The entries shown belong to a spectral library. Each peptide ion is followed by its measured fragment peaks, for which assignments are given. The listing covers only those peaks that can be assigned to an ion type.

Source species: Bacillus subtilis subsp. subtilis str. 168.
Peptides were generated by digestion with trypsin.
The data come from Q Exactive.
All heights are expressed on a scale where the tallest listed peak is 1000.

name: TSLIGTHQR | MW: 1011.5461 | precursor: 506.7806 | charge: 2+
(110.073 33) imm. H, (161.093 191) a2
(171.076 54) b2-H2O, (173.129 93) int SL-CO
(175.120 196) y1, (189.087 263) b2
(201.124 95) int SL, (284.161 581) b3-H2O
(302.173 271) b3, (440.240 39) y3
(541.285 100) y4, (598.307 1000) y5
(711.393 495) y6, (824.472 124) y7
Chance of being right: 99%

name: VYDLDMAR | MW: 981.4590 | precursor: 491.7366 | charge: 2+
(136.076 1000) imm. Y, (158.092 28) y1-NH3
(175.120 152) y1, (235.144 498) a2
(344.146 79) int DLD, (377.196 155) y3
(378.166 26) b3, (475.203 22) y4-NH3
(605.308 222) y5, (720.336 505) y6
(883.396 226) y7
Chance of being right: 99%

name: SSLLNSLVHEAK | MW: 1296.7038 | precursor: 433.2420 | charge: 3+
(102.056 422) imm. E, (110.072 345) imm. H
(129.102 348) y1-H2O, (130.087 169) y1-NH3
(147.077 1000) a2, (147.113 298) y1
(157.061 151) b2-H2O, (174.088 125) int NS-CO
(175.072 583) b2, (199.181 696) int LL-CO
(200.140 120) y2-H2O, (201.124 408) y2-NH3
(202.083 141) int NS, (218.150 199) y2
(227.175 234) int LL, (228.135 217) int LN
(237.135 112) int VH, (249.099 80) int HE-H2O
(267.109 342) int HE, (270.145 481) b3-H2O
(288.156 62) b3, (297.156 115) int LNS-H2O
(315.168 216) int LNS, (329.184 161) y3-H2O
(338.147 74) int HEA, (347.194 162) y3
(366.178 166) int VHE, (392.223 131) y7^2
(440.240 75) y8-H2O^2, (449.244 172) y8^2
(466.240 99) y4-H2O, (484.253 604) y4
(505.786 205) y9^2, (566.295 150) y5-NH3
(583.321 535) y5, (696.405 279) y6
(783.439 492) y7, (880.453 68) y8-NH3
(897.479 584) y8, (993.542 140) y9-NH3
Chance of being right: 99%